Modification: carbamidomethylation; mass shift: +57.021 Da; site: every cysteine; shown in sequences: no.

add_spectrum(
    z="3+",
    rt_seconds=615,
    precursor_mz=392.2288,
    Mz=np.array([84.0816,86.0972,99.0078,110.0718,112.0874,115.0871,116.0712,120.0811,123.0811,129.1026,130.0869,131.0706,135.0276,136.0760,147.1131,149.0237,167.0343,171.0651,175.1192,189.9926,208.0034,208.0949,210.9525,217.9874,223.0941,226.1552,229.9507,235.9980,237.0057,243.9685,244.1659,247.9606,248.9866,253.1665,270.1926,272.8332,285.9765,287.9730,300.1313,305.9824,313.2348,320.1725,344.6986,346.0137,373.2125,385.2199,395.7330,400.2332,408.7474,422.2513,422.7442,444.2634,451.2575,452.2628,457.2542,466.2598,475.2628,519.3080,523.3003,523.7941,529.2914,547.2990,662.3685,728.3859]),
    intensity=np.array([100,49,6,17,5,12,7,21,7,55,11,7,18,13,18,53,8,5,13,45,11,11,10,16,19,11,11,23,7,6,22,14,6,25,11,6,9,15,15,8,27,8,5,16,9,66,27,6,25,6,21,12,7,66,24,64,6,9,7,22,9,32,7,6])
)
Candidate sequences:
1. IRDFRGVSPK, probability 99%
Modifications: none
Formula: C52H87N17O14
Calculated monoisotopic mass: 1173.6618 Da
Error: +2.3 ppm
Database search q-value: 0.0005
Protein: Large ribosomal subunit protein uL5 (rplE, A0A0K2G9J7)
Order not shown by the fragments: I1-R2, F4-R5
Identified fragments: immonium K-NH3 84.0816 | immonium L/I 86.0972 | immonium R-NH3 112.0874 | immonium F 120.0811 | y1-H2O+ 129.1026 | y1-NH3+ 130.0869 | y1+ 147.1131 | y2-H2O+ 226.1552 | y2+ 244.1659 | b2-NH3+ 253.1665 | b2+ 270.1926 | b5++ 344.6986 | b6++ 373.2125 | b3+ 385.2199 | y7++ 395.7330 | internal RGVS 400.2332 | b7++ 422.7442 | b8-H2O++ 457.2542 | b8++ 466.2598 | b6-NH3+ 728.3859

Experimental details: Origin (species): Nitrospira moscoviensis. Sample conditions: strain: M-1; genome: NZ_CP011801.1; material: cells; medium: NOB mineral salts medium with nitrite; setting: membrane bioreactor, steady state; extract: membrane protein fraction (DDM solubilised). Proteolysis was carried out with trypsin. Which instrument? Q Exactive.